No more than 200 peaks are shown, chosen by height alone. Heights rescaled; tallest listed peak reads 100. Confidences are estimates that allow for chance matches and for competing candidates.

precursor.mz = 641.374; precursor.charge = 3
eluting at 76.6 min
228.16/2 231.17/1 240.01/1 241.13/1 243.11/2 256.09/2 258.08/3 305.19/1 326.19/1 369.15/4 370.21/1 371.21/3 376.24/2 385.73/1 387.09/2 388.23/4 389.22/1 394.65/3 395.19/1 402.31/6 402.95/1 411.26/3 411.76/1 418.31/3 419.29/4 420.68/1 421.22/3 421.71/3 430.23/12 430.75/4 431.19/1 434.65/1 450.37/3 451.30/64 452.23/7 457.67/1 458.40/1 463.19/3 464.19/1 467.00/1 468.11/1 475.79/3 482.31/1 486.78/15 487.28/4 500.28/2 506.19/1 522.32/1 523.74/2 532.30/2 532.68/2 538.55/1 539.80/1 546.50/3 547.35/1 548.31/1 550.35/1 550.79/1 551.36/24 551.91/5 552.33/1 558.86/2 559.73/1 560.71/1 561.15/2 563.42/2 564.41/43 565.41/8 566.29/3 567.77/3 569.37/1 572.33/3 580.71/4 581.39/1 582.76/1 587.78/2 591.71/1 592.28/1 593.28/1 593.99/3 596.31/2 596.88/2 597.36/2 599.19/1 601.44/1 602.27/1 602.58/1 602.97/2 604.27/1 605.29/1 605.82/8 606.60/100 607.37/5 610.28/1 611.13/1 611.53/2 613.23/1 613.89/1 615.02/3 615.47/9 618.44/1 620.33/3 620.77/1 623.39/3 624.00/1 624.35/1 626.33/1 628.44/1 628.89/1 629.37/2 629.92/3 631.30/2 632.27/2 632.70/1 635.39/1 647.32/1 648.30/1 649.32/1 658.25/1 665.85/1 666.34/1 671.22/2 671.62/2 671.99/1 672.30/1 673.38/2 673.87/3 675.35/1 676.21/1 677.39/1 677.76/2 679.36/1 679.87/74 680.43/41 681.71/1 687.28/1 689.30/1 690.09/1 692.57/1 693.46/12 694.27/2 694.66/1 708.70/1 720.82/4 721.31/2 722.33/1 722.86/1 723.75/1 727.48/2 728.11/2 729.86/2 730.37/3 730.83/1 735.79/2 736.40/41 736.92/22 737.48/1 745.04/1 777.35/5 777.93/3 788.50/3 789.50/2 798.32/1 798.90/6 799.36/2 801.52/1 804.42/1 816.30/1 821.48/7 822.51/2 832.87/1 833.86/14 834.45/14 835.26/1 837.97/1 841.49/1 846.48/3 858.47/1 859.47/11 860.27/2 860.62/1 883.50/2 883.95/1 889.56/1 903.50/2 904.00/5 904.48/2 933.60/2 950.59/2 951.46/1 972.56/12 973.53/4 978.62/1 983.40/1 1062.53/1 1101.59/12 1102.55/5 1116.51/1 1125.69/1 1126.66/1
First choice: [TMTpro]-APVDTALEQELK[TMTpro] - 99%
Mods: a TMTpro tag on the N-terminus and a TMTpro tag on K12 | Elemental formula: C73[13C]14H146N16[15N]4O27 | Theoretical neutral mass: 1921.1017 Da | Share of listed intensity explained: 56% | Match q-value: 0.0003 | Protein match: Outer membrane stress sensor protease DegS (KY5_2774, A0A291Q840) | Residues: 653-664 | Organism: Streptomyces formicae | Measured neutral mass: 1921.100 Da
Peak annotations: [(606.60, "b9-H2O 2+"), (679.87, "b10 2+"), (451.30, "y1"), (564.41, "y2"), (736.40, "b11 2+"), (551.36, "b8 2+"), (486.78, "b7 2+"), (693.46, "y3"), (1101.59, "b8"), (430.23, "b6 2+"), (972.56, "b7"), (859.47, "b6"), (615.47, "b9 2+"), (565.41, "y2 iso1"), (452.23, "y1 iso1"), (821.48, "y4"), (1102.55, "b8 iso1"), (973.53, "b7 iso1"), (788.50, "b5"), (572.33, "b3"), (376.24, "b1"), (532.30, "y6 2+"), (694.27, "y3 iso1"), (860.27, "b6 iso1"), (822.51, "y4 iso1"), (789.50, "b5 iso1")]

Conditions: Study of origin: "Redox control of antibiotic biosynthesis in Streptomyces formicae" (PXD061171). Source organism: Streptomyces formicae. Experimental condition: material: whole-cell biomass; medium: SFM agar; time: 5 days growth. Digestion was done with trypsin. Measured on Orbitrap Eclipse (CID). Expect fragment mass errors of up to 0.5 m/z.